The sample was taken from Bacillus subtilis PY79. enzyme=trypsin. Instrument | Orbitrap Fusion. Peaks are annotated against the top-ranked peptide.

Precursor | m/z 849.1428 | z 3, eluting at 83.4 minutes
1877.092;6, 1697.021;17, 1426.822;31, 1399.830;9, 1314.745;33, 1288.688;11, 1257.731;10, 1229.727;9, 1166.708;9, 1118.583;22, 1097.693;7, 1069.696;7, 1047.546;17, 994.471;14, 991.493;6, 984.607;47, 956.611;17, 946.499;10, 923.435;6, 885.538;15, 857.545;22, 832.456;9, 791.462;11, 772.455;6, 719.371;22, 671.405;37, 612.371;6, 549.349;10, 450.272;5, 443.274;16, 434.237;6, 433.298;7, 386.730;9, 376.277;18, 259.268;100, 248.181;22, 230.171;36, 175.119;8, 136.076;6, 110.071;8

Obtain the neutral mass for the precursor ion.
The m/z less the proton mass (1.00728), all multiplied by 3, is 2544.407 Da.

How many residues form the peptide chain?
22 residues in total.

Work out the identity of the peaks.
b(7): 984.607
b(4): 671.405
tag ion: 230.171
b(10): 1314.745
a(6): 857.545
y(7): 719.371
y(11): 1118.583
a(7): 956.611
y(10): 1047.546
b(6)++: 443.274
b(6): 885.538
y(13): 1288.688
b(13)-H2O++: 791.462
y(9): 946.499
b(9): 1257.731
b(8)++: 549.349
b(5)++: 386.730
a(9): 1229.727
y(8): 832.456
y(1): 175.119
b(8): 1097.693
a(8): 1069.696
y(4): 434.237
b(5): 772.455

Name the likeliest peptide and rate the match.
(+229.16)-RGIDTIVLC(+57.02)GIATNIGVESTAR (prob. 90%)

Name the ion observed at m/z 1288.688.
m/z 1288.688, ion y(13), the last 13 residues (GIATNIGVESTAR), charge 1+.